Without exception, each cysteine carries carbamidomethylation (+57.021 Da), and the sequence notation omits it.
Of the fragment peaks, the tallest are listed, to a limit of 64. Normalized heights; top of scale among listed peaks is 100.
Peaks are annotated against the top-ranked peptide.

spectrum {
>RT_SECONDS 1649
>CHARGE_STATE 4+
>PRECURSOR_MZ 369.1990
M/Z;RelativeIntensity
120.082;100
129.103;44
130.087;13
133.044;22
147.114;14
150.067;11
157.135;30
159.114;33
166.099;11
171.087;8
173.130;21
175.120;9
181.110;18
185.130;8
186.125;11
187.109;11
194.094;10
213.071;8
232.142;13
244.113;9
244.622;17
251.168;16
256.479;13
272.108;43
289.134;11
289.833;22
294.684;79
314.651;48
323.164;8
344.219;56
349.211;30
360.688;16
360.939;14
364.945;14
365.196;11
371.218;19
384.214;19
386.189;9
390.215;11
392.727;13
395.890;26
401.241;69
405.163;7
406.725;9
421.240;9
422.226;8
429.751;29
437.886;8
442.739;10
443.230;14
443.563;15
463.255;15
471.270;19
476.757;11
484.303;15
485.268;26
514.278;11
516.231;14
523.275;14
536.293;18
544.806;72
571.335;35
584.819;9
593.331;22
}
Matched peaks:
ion	m/z
F immonium	120.082
y5++	294.684
y10++	544.806
y7++	401.241
y6++	344.219
b2-NH3	272.108
y5-NH3	571.335
internal VS-CO	159.114
y8++	429.751
y11+++	395.890
y11++	593.331
C(cam) immonium	133.044
y3-NH3	371.218
y9++	471.270
y10-NH3++	536.293
y4++	251.168
y4-NH3	484.303
parent-NH3++++	364.945
b4-NH3	516.231
y2	232.142
y3+++	130.087
y7-NH3++	392.727
b2	289.134
internal VS	187.109
parent-NH3++++ iso1	365.196
b3	386.189
y1	175.120
y8-NH3++	421.240
y11-NH3++	584.819
internal CPF	405.163
Sequence: KCPFT[Dehydrated]GNVSIRGR, good
Formula: C63H104N22O17S | Calculated monoisotopic mass: 1472.7671 Da | Mass error: -0.1 ppm | Share of listed intensity explained: 60% | Backbone bonds with an ion: 11 of 12 | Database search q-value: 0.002 | Measured neutral mass: 1472.767 Da | Order not shown by the fragments: K1-C2

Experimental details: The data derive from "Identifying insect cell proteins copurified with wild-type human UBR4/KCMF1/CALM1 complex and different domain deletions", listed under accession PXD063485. The sample was sourced from Trichoplusia ni. Sample details: strain: High Five cells; material: purified recombinant human UBR4/KCMF1/CALM1 complex with copurified insect proteins; extract: HisTrap affinity and size-exclusion purification. The proteins were cleaved with trypsin. Instrument: Orbitrap Exploris 480; fragmentation: HCD.